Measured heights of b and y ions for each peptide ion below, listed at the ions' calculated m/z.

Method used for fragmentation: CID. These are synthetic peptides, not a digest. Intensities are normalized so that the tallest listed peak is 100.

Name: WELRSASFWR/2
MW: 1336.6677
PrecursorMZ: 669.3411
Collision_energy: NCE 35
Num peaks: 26
316.129 3 b2
333.672 1 y5 2+
336.677 1 b5 2+
361.198 1 y2
372.195 1 b6 2+
377.188 1 y6 2+
415.711 1 b7 2+
429.213 1 b3
455.238 1 y7 2+
489.246 1 b8 2+
508.267 1 y3
511.780 100 y8 2+
576.301 1 y9 2+
582.285 1 b9 2+
585.314 3 b4
595.299 4 y4
666.336 1 y5
672.346 1 b5
743.383 1 b6
753.368 13 y6
830.416 2 b7
909.469 1 y7
977.484 7 b8
1022.553 1 y8
1151.596 1 y9
1163.563 7 b9

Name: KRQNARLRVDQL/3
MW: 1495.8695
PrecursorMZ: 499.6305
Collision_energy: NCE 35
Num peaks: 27
143.105 1 b2 2+
207.135 1 b3 2+
260.160 1 y2
264.156 1 b4 2+
285.203 1 b2
299.675 1 b5 2+
375.187 1 y3
377.725 2 b6 2+
413.262 100 b3
434.267 1 b7 2+
450.275 3 y7 2+
485.793 1 y8 2+
512.318 1 b8 2+
527.305 1 b4
542.815 1 y9 2+
561.852 1 b9 2+
598.342 2 b5
606.844 3 y10 2+
619.365 9 b10 2+
630.357 1 y5
683.395 1 b11 2+
743.441 1 y6
754.443 1 b6
867.527 1 b7
899.542 1 y7
970.579 1 y8
1084.622 1 y9

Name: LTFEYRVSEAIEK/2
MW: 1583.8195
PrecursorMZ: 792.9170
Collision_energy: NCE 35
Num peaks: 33
276.155 13 y2
362.207 2 b3
388.213 2 y7 2+
389.239 7 y3
455.245 1 b7 2+
460.277 34 y4
466.264 1 y8 2+
491.250 4 b4
498.761 1 b8 2+
547.796 19 y9 2+
563.282 4 b9 2+
589.319 11 y5
598.801 14 b10 2+
612.317 3 y10 2+
654.313 3 b5
655.343 1 b11 2+
676.351 12 y6
685.851 32 y11 2+
719.864 5 b12 2+
736.375 21 y12 2+
775.420 33 y7
810.414 9 b6
909.483 10 b7
931.521 6 y8
996.515 11 b8
1094.584 22 y9
1125.557 63 b9
1196.595 51 b10
1223.627 6 y10
1309.679 100 b11
1370.695 8 y11
1438.721 59 b12
1471.743 1 y12

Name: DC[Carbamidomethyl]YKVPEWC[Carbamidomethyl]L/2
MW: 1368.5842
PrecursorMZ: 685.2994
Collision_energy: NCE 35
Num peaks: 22
276.065 7 b2
292.133 16 y2
333.649 1 b5 2+
382.176 1 b6 2+
439.128 11 b3
466.239 9 y7 2+
478.212 11 y3
539.737 2 b8 2+
567.223 15 b4
607.254 3 y4
619.752 58 b9 2+
627.786 6 y9 2+
666.292 100 b5
704.307 96 y5
763.344 3 b6
803.376 17 y6
892.387 13 b7
931.471 7 y7
1078.466 31 b8
1094.534 14 y8
1238.497 1 b9
1254.565 1 y9

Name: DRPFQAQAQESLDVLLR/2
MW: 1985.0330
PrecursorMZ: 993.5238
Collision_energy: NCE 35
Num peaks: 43
272.135 1 b2
288.203 1 y2
369.188 1 b3
401.287 2 y3
500.355 45 y4
516.257 1 b4
521.757 1 b9 2+
572.322 1 y10 2+
586.278 1 b10 2+
615.382 3 y5
629.794 1 b11 2+
636.351 1 y11 2+
644.315 3 b5
686.336 2 b12 2+
715.352 3 b6
728.466 3 y6
735.899 2 y13 2+
743.850 2 b13 2+
793.384 2 b14 2+
809.433 1 y14 2+
815.499 16 y7
843.411 5 b7
849.926 2 b15 2+
857.960 2 y15 2+
906.468 1 b16 2+
914.448 4 b8
936.010 100 y16 2+
944.541 4 y8
1042.506 4 b9
1072.600 4 y9
1143.637 11 y10
1171.549 11 b10
1258.581 1 b11
1271.695 5 y11
1342.733 8 y12
1371.665 13 b12
1470.791 5 y13
1486.692 46 b13
1585.760 3 b14
1617.859 1 y14
1698.845 4 b15
1714.912 12 y15
1811.929 6 b16

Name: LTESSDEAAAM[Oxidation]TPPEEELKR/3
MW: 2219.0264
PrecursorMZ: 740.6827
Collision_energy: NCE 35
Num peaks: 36
215.139 4 b2
273.174 1 y4 2+
303.214 1 y2
344.182 2 b3
402.217 1 y6 2+
416.298 1 y3
431.214 4 b4
499.269 17 y8 2+
518.246 2 b5
545.341 1 y4
549.793 8 y9 2+
623.311 21 y10 2+
633.273 3 b6
658.829 19 y11 2+
674.383 3 y5
694.348 20 y12 2+
729.867 27 y13 2+
762.315 2 b7
794.388 16 y14 2+
803.426 6 y6
833.352 2 b8
851.901 32 y15 2+
895.417 41 y16 2+
900.479 2 y7
904.389 6 b9
938.933 100 y17 2+
975.427 2 b10
997.531 7 y8
1023.465 2 b19 2+
1098.579 1 y9
1122.462 1 b11
1223.510 2 b12
1245.614 1 y10
1316.651 1 y11
1417.615 1 b14
1675.700 1 b16

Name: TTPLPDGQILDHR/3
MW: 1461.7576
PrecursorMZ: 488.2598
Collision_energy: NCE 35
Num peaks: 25
175.119 4 y1
203.103 14 b2
214.106 1 y3 2+
270.648 1 y4 2+
300.155 1 b3
312.178 1 y2
327.190 1 y5 2+
391.219 1 y6 2+
413.239 1 b4
419.730 2 y7 2+
427.205 1 y3
477.244 1 y8 2+
510.292 1 b5
525.770 5 y9 2+
540.289 1 y4
582.312 1 y10 2+
625.319 1 b6
630.838 100 y11 2+
653.373 5 y5
681.362 6 y12 2+
682.341 3 b7
838.453 1 y7
923.483 1 b9
1050.533 1 y9
1151.594 1 b11

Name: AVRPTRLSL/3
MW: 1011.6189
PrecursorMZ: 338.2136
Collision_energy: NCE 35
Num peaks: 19
132.102 6 y1
164.111 1 b3 2+
171.113 9 b2
219.134 4 y2
244.663 1 y4 2+
263.161 1 b5 2+
327.214 2 b3
332.218 21 y3
341.211 1 b6 2+
343.713 1 y6 2+
397.753 10 b7 2+
421.764 100 y7 2+
424.267 1 b4
441.269 69 b8 2+
471.298 56 y8 2+
488.319 2 y4
525.314 1 b5
589.367 1 y5
686.420 1 y6

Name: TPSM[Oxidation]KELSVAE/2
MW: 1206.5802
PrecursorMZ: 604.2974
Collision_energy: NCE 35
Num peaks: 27
199.108 7 b2
219.098 54 y2
281.139 1 b5 2+
286.140 1 b3
318.166 6 y3
388.213 2 y7 2+
402.202 5 b7 2+
405.198 13 y4
433.175 9 b4
445.718 4 b8 2+
461.731 1 y8 2+
495.252 23 b9 2+
505.247 24 y9 2+
518.282 9 y5
530.771 60 b10 2+
553.774 35 y10 2+
561.270 7 b5
647.325 3 y6
690.313 13 b6
775.420 17 y7
803.397 44 b7
890.429 27 b8
922.455 7 y8
989.497 100 b9
1009.487 16 y9
1060.534 22 b10
1106.540 1 y10

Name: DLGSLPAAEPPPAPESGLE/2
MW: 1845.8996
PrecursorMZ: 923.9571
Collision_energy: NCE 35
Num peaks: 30
261.145 1 y2
286.140 1 b3
318.166 1 y3
373.172 2 b4
405.198 1 y4
486.256 6 b5
534.241 1 y5
583.309 1 b6
631.293 15 y6
654.346 3 b7
702.330 1 y7
725.383 7 b8
799.383 2 y8
854.425 59 b9
896.436 9 y9
951.478 2 b10
993.489 100 y10
1048.531 1 b11
1122.531 12 y11
1145.584 1 b12
1193.568 4 y12
1216.621 15 b13
1264.606 1 y13
1313.674 1 b14
1361.658 15 y14
1442.716 1 b15
1474.742 1 y15
1529.748 3 b16
1561.774 1 y16
1586.770 1 b17

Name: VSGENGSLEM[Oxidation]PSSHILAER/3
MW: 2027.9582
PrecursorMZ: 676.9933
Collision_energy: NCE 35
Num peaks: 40
244.129 3 b3
301.187 3 y5 2+
304.162 2 y2
369.716 1 y6 2+
373.172 10 b4
375.199 5 y3
413.233 1 y7 2+
487.215 11 b5
488.283 9 y4
505.275 24 y9 2+
544.236 5 b6
578.793 25 y10 2+
601.367 6 y5
631.268 4 b7
643.314 46 y11 2+
699.856 41 y12 2+
714.807 4 b14 2+
738.426 2 y6
743.372 39 y13 2+
744.352 12 b8
771.349 2 b15 2+
771.883 66 y14 2+
825.458 3 y7
828.904 83 y15 2+
863.409 1 b17 2+
873.395 5 b9
893.425 13 y16 2+
912.490 5 y8
921.936 100 y17 2+
927.931 3 b18 2+
965.452 46 y18 2+
1009.543 16 y9
1020.430 4 b10
1156.578 2 y10
1204.515 1 b12
1285.620 1 y11
1291.547 1 b13
1398.705 1 y12
1541.690 1 b15
1542.758 1 y14

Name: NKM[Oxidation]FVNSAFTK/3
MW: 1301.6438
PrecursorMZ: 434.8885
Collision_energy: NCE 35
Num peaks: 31
147.113 2 y1
195.594 1 b3 2+
198.118 1 y3 2+
233.637 1 y4 2+
243.145 2 b2
248.160 3 y2
269.128 2 b4 2+
277.153 3 y5 2+
318.662 59 b5 2+
334.174 17 y6 2+
375.684 22 b6 2+
383.708 3 y7 2+
390.181 5 b3
395.229 20 y3
419.200 14 b7 2+
454.718 5 b8 2+
457.243 1 y8 2+
466.266 16 y4
528.253 3 b9 2+
530.760 9 y9 2+
537.249 40 b4
553.298 27 y5
578.776 4 b10 2+
636.317 14 b5
667.341 100 y6
750.360 2 b6
766.409 1 y7
837.392 1 b7
908.429 1 b8
913.478 1 y8
1060.513 1 y9

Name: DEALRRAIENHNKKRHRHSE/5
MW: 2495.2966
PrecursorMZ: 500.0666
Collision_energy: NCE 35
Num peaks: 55
148.060 1 y1
222.442 1 y5 3+
235.092 1 y2
245.077 4 b2
293.153 1 b5 2+
309.179 1 b8 3+
316.114 1 b3
317.174 1 y7 3+
352.193 1 b9 3+
359.872 1 y8 3+
371.204 4 b6 2+
372.151 2 y3
397.887 11 y9 3+
411.210 3 y6 2+
429.198 1 b4
435.893 8 b11 3+
443.573 11 y10 3+
463.264 5 b8 2+
473.908 90 b12 3+
516.606 2 b13 3+
524.601 2 y12 3+
527.786 16 b9 2+
528.253 12 y4
539.305 13 y8 2+
562.296 12 y13 3+
584.807 21 b10 2+
585.975 100 y14 3+
596.326 36 y9 2+
611.338 5 b15 3+
638.009 1 y15 3+
653.337 5 b11 2+
657.024 1 b16 3+
665.311 5 y5
690.043 1 y16 3+
709.058 1 b17 3+
710.358 1 b12 2+
721.877 2 y11 2+
727.737 1 y17 3+
741.400 1 b6
751.416 1 y18 3+
754.744 1 b18 3+
774.406 1 b13 2+
783.755 1 b19 3+
786.399 1 y12 2+
794.430 1 y19 3+
812.437 1 b7
821.413 1 y6
838.453 1 b14 2+
878.459 1 y14 2+
949.507 1 y7
1054.564 1 b9
1077.602 1 y8
1126.621 1 y18 2+
1131.613 1 b18 2+
1168.607 1 b10

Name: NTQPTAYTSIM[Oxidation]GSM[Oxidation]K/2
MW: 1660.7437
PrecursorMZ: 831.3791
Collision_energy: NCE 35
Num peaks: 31
294.148 1 y2
344.156 7 b3
381.180 2 y3
393.180 1 y7 2+
438.202 5 y4
441.209 1 b4
525.236 1 y9 2+
542.257 1 b5
585.237 9 y5
611.278 1 y11 2+
613.294 7 b6
659.805 20 y12 2+
698.321 5 y6
723.834 22 y13 2+
774.358 5 y14 2+
776.357 7 b7
785.353 16 y7
877.405 2 b8
886.401 27 y8
964.437 1 b9
1049.464 34 y9
1077.521 2 b10
1120.501 8 y10
1221.549 4 y11
1224.557 3 b11
1281.578 1 b12
1318.602 100 y12
1368.610 1 b13
1446.660 2 y13
1515.645 1 b14
1547.708 1 y14